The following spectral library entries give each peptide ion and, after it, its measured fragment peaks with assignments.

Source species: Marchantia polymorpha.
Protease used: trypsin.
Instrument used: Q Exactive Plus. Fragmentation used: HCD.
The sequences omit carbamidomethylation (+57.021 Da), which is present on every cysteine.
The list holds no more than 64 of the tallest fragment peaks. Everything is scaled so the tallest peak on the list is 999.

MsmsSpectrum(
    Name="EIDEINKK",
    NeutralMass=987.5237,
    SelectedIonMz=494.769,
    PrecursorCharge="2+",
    mz_array=[101.071, 101.108, 102.055, 120.080, 122.082, 129.066, 129.102, 130.086, 136.076, 144.065, 147.113, 175.119, 187.144, 197.128, 200.139, 201.123, 209.091, 215.139, 217.082, 221.128, 225.122, 226.118, 228.134, 228.170, 243.144, 245.076, 246.181, 248.160, 249.123, 275.207, 303.170, 307.186, 312.154, 316.191, 340.150, 348.191, 358.161, 372.223, 373.705, 389.250, 393.248, 430.247, 441.200, 450.275, 450.738, 456.280, 459.251, 469.193, 476.287, 476.757, 477.256, 485.763, 502.334, 613.365, 631.376, 646.373, 728.391, 729.378, 746.266, 746.403, 771.392, 773.418, 789.397, 842.426],
    intensity_array=[20, 22, 100, 44, 19, 72, 590, 141, 18, 18, 523, 28, 69, 423, 51, 21, 20, 582, 41, 301, 139, 60, 29, 111, 94, 195, 943, 42, 999, 89, 19, 53, 22, 58, 117, 199, 47, 36, 143, 138, 77, 55, 21, 50, 19, 41, 30, 46, 20, 27, 43, 611, 166, 48, 106, 20, 33, 43, 18, 491, 42, 34, 43, 30],
    assignment=["", "imm K", "a1", "", "", "", "y1-H2O", "y1-NH3", "", "", "y1", "", "", "", "internal IN-CO", "", "", "a2", "internal DE-CO", "", "b2-H2O", "", "internal IN", "", "internal NK", "internal DE", "", "", "", "y2", "", "y5-H2O++", "", "y5++", "b3-H2O", "", "b3", "y3-NH3", "y6++", "y3", "", "y7++", "", "", "", "", "", "b4-H2O", "", "", "", "parent-H2O++", "y4", "y5-H2O", "y5", "", "y6-H2O", "y6-NH3", "", "y6", "", "", "", "b7"]
)
P(correct): 99%